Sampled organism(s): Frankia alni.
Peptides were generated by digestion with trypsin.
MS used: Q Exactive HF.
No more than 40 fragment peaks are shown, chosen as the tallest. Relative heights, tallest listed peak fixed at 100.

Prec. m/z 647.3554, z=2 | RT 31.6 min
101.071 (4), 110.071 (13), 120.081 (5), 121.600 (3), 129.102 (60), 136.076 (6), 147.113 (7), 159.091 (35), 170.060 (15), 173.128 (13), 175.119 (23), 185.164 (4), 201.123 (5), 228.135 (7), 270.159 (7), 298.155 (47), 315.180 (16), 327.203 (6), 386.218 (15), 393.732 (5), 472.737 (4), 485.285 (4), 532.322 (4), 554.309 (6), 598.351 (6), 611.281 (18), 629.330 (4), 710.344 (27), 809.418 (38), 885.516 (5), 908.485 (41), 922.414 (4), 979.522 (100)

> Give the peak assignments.
ion	m/z
y9	979.522
b2-NH3	298.155
y8	908.485
y7	809.418
Imm-W	159.091
y6	710.344
y1	175.119
y5	611.281
b2	315.180
b3	386.218
Imm-Y	136.076
y10++	554.309
b4	485.285

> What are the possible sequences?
{"WKAVVVGSYER": "strong, 90%"}

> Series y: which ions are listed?
y1, y5, y6, y7, y8, y9 and y10.

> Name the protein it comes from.
Transcriptional regulator (DNA-binding protein) (FRAAL5240, Q0RF75), residues 38 to 48.